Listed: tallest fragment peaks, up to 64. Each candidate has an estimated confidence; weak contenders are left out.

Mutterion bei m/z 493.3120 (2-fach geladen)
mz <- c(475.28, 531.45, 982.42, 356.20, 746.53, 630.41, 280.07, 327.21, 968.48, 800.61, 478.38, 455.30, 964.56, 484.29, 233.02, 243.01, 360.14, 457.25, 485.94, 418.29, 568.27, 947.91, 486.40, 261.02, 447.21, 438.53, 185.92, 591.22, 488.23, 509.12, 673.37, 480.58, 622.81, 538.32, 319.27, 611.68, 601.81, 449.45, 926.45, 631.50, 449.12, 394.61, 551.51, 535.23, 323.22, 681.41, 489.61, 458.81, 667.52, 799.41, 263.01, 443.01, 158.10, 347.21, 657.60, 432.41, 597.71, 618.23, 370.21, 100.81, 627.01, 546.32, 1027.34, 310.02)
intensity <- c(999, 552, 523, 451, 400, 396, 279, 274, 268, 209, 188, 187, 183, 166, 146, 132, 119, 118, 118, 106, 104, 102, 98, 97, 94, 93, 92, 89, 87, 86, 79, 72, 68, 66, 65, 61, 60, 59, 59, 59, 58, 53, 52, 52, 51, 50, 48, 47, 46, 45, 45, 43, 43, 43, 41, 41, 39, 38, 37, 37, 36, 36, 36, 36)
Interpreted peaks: 158.10 is a2 | 185.92 is b2 | 243.01 is b3 | 319.27 is y3 | 356.20 is b4 | 418.29 is y4 | 455.30 is b5 | 484.29 is prec-H2O^2 | 531.45 is y5 | 568.27 is b6 | 630.41 is y6 | 631.50 is y6+i | 667.52 is b7 | 800.61 is y8
Leading candidate: NAGLVIVTAK
Match probability: 98%
PTMs: none
Calculated mass: 984.5968 Da
Precursor mass error: +12.8 ppm
Matched intensity: 31%
Cleavages seen: 6 of 9
Source protein: Cyclohex-1-ene-1-carbonyl-CoA dehydrogenase (bcd, A0A975BPD5)
Position in protein: 165-174
Precursor neutral mass: 984.609 Da
Order not shown by the fragments: N1-A2, T8-K10

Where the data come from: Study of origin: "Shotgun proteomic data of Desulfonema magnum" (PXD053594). In terms of species, the sample is from Desulfonema magnum str. Montpellier. Sample conditions: material: cells; medium: fumarate; extract: whole-cell lysate, in-solution tryptic digest (shotgun). Proteolytic enzyme: trypsin. Instrument used: Bruker Daltonics amaZon series. Fragment masses are of low resolution, good to about 0.5 m/z.